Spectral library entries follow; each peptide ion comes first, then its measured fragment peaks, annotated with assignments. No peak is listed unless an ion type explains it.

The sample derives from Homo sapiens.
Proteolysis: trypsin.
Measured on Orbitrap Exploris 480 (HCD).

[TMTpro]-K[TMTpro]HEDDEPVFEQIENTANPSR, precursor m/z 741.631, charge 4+
110.071;8(immonium H)  120.081;62(immonium F)  169.133;13(internal PV-CO)  175.119;21(y1+)  197.128;29(internal PV)  215.139;21(internal IE-CO)
216.098;6(internal NT)  225.123;12(internal IE-H2O)  240.098;9(internal EQ-H2O)  243.134;28(internal IE)  249.123;13(internal FE-CO)  258.108;7(internal EQ)
277.118;17(internal FE)  305.214;9(tag ion)  342.177;17(y3-NH3+)  359.204;37(y3+)  373.553;6(b4+++)  405.177;8(internal FEQ)
411.895;39(b5+++)  437.791;11(b2++)  454.909;23(b6+++)  456.220;8(y4-NH3+)  473.246;20(y4+)  487.260;81(b7+++)
502.313;9(b3++)  520.284;9(b8+++)  544.284;26(y5+)  556.283;56(y10-H2O++)  559.826;21(b4++)  617.339;68(b5++)
645.331;16(y6+)  672.855;6(b6-H2O++)  681.861;100(b6++)  730.387;37(b7++)  759.374;43(y7+)  779.921;84(b8++)
853.455;20(b9++)  870.406;12(y8-H2O+)  871.392;15(y8-NH3+)  888.417;64(y8+)  917.977;23(b10++)  982.006;11(b11++)
1001.501;23(y9+)  1111.558;22(y10-H2O+)  1112.539;8(y10-NH3+)  1129.560;10(y10+)  1240.602;30(y11-H2O+)  1362.714;6(b6+)
Certainty: 99%

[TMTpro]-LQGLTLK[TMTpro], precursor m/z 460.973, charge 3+
254.150;4(internal GLT-H2O)  272.160;4(internal GLT)  282.705;2(y2++)  305.214;30(tag ion)  390.303;18(a1+)  418.298;54(b1+)
433.309;8(y1-H2O+)  434.292;2(y1-NH3+)  451.319;100(y1+)  518.363;3(a2+)  546.357;24(b2+)  564.403;26(y2+)
575.383;3(a3+)  586.351;5(b3-NH3+)  603.378;68(b3+)  665.451;16(y3+)  688.467;9(a4+)  716.462;12(b4+)
799.498;8(b5-H2O+)  817.503;3(b5+)
Certainty: 99%

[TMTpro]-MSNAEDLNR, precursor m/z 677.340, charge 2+
112.087;21(immonium R-NH3)  157.108;6(y1-H2O+)  158.092;22(y1-NH3+)  175.119;100(y1+)  272.136;17(y2-NH3+)  289.162;8(y2+)
305.214;21(tag ion)  385.219;9(y3-NH3+)  402.246;92(y3+)  408.260;7(a1+)  436.255;15(b1+)  500.246;5(y4-NH3+)
517.273;21(y4+)  523.288;6(b2+)  637.330;15(b3+)  708.367;10(b4+)  717.353;5(y6+)  814.368;6(y7-NH3+)
837.410;5(b5+)  918.428;8(y8+)  952.435;22(b6+)  1065.516;5(b7+)
Certainty: 99%

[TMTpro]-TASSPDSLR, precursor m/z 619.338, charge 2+
112.087;11(immonium R-NH3)  157.108;4(y1-H2O+)  158.092;28(y1-NH3+)  175.119;88(y1+)  271.176;6(y2-NH3+)  282.108;6(internal SPD-H2O)
288.203;7(y2+)  300.119;12(internal SPD)  305.214;10(tag ion)  357.224;4(y3-H2O+)  358.208;6(y3-NH3+)  375.235;100(y3+)
378.267;3(a1+)  387.151;3(internal SSPD)  406.262;16(b1+)  413.202;3(internal PDSL)  473.236;5(y4-NH3+)  477.299;8(b2+)
546.321;3(b3-H2O+)  564.331;11(b3+)  570.288;15(y5-NH3+)  587.314;11(y5+)  623.368;4(a4+)  633.353;8(b4-H2O+)
651.363;25(b4+)  657.319;4(y6-NH3+)  674.346;6(y6+)  761.379;5(y7+)  832.416;10(y8+)  863.442;18(b6+)
922.485;3(a7+)  932.461;4(b7-H2O+)  950.475;8(b7+)
Certainty: 99%

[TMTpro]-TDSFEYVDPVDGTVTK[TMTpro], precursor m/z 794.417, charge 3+
120.081;20(immonium F)  136.076;89(immonium Y)  169.133;41(internal PV-CO)  173.055;1(internal DG)  173.128;3(internal TV-CO)  185.092;7(internal DP-CO)
197.128;16(internal PV)  201.123;3(internal TV)  213.087;10(internal DP)  215.102;3(internal VD)  235.144;7(internal YV-CO)  256.093;5(internal DGT-H2O)
263.139;4(internal YV)  265.118;2(internal EY-CO)  274.103;4(internal DGT)  277.118;3(internal FE)  293.113;2(internal EY)  305.214;8(tag ion)
312.155;30(internal VDP)  369.176;4(internal PVDG)  378.166;7(internal YVD)  406.262;6(b1+)  427.182;7(internal DPVD)  451.320;34(y1+)
470.224;3(internal PVDGT)  521.289;20(b2+)  534.357;2(y2-H2O+)  551.825;2(y8-H2O++)  552.367;87(y2+)  560.830;2(y8++)
580.323;2(a3+)  590.310;7(b3-H2O+)  608.321;26(b3+)  651.436;21(y3+)  727.395;10(a4+)  737.379;4(b4-H2O+)
752.484;6(y4+)  755.389;30(b4+)  791.495;4(y5-H2O+)  809.505;17(y5+)  856.437;10(a5+)  866.421;3(b5-H2O+)
884.431;100(b5+)  906.521;6(y6-H2O+)  924.531;17(y6+)  1005.592;1(y7-H2O+)  1019.500;10(a6+)  1023.601;2(y7+)
1029.486;2(b6-H2O+)  1047.495;38(b6+)  1102.645;2(y8-H2O+)  1118.571;2(a7+)  1120.655;6(y8+)  1146.564;12(b7+)
1235.680;2(y9+)  1243.581;3(b8-H2O+)  1261.591;27(b8+)
Certainty: 99%

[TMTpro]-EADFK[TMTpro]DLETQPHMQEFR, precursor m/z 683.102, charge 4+
110.071;34(immonium H)  112.087;4(immonium R-NH3)  120.081;52(immonium F)  158.092;8(y1-NH3+)  175.119;29(y1+)  187.071;4(internal AD)
201.123;9(internal DL-CO)  207.124;19(internal PH-CO)  212.103;3(internal TQ-H2O)  229.118;4(internal DL)  230.114;7(internal TQ)  235.119;32(internal PH)
243.134;5(internal LE)  258.109;3(internal QE)  260.107;4(internal MQ)  269.106;4(internal HM)  305.161;5(y2-NH3+)  305.214;17(tag ion)
322.187;47(y2+)  366.159;4(internal PHM)  389.149;4(internal MQE)  406.262;3(a1+)  424.197;28(y6++)  434.257;20(b1+)
451.230;8(y3+)  472.724;12(y7++)  494.218;3(internal QPHM)  505.294;14(b2+)  526.208;4(internal HMQE)  528.242;4(y8-NH3++)
548.336;15(internal K[TMTpro]D)  562.260;4(y4-NH3+)  579.288;25(y4+)  600.350;24(b5++)  620.321;65(b3+)  623.261;5(internal PHMQE)
648.859;3(b6-H2O++)  657.863;99(b6++)  693.303;3(y5-NH3+)  695.406;11(internal DFK[TMTpro])  710.329;65(y5+)  714.405;22(b7++)
739.394;3(a4+)  767.390;11(b4+)  770.330;3(internal PHMQEF)  778.926;23(b8++)  810.429;4(internal DFK[TMTpro]D)  820.444;9(b9-H2O++)
829.451;5(b9++)  830.357;4(y6-NH3+)  847.387;28(y6+)  893.482;6(b10++)  927.417;9(y7-NH3+)  944.441;100(y7+)
1055.473;8(y8-NH3+)  1072.500;7(y8+)  1173.546;17(y9+)  1285.567;4(y10-NH3+)  1302.586;6(y10+)  1303.594;7(y10+ isotope)
1415.672;5(y11+)  1530.702;5(y12+)
Certainty: 99%